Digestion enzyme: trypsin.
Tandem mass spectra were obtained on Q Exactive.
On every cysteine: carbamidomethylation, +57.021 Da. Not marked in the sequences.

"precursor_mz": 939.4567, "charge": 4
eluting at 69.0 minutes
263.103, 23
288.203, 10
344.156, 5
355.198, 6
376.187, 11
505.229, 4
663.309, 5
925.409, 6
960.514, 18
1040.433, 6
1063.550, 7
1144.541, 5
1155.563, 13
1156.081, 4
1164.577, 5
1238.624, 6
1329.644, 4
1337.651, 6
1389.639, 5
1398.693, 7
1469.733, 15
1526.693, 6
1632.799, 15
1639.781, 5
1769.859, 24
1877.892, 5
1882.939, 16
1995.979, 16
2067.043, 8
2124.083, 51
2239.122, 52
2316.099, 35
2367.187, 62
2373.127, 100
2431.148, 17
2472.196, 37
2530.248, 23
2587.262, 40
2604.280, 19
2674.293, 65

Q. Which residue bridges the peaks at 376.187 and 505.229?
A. The residue matching the gap of 129.042 is glutamate (E), residue mass 129.043.

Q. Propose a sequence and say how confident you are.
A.
  DFIEASFGTISGYGAN[+0.9840]GAIIHYAPRPETCATLEPK [95%]

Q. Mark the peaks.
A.
m/z 263.10: b2
m/z 355.20: y3-H2O
m/z 376.19: b3
m/z 505.23: b4
m/z 663.31: b6
m/z 1155.56: y21++
m/z 1337.65: y25++
m/z 1398.69: y12
m/z 1469.73: y13
m/z 1632.80: y14
m/z 1769.86: y15
m/z 1882.94: y16
m/z 2067.04: y18
m/z 2124.08: y19
m/z 2239.12: y20
m/z 2367.19: y22
m/z 2530.25: y23
m/z 2587.26: y24
m/z 2674.29: y25

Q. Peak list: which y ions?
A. y12, y13, y14, y15, y16, y18, y19, y20, y21, y22, y23, y24 and y25.

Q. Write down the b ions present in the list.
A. b2, b3, b4 and b6.